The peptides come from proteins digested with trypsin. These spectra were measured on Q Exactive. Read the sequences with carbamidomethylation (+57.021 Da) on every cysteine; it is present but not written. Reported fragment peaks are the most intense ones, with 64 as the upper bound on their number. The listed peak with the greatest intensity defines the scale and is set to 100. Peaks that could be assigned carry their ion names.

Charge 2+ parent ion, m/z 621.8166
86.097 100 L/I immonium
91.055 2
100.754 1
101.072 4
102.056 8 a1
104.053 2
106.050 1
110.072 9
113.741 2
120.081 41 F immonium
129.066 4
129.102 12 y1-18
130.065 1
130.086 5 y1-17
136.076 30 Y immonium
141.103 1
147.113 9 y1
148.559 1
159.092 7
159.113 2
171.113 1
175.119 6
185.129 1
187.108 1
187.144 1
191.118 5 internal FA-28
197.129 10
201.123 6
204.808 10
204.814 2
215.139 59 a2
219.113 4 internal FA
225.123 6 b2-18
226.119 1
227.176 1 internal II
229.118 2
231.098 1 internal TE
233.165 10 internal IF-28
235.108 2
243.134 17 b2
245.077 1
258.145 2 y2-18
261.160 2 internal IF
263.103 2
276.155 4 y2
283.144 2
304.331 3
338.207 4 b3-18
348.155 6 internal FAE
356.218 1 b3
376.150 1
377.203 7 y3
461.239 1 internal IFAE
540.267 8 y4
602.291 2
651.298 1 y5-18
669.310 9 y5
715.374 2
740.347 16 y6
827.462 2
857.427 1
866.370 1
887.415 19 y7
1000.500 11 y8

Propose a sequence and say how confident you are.
1) EIIFAEYTEK (confidence 0.99)

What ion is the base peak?
The signal at m/z 86.097 corresponds to L/I immonium, namely the immonium ion of leucine or isoleucine.

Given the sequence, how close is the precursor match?
The calculated m/z equals 621.8163; accordingly, the error equals +0.5 ppm.

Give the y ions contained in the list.
y1, y2, y3, y4, y5, y6, y7 and y8.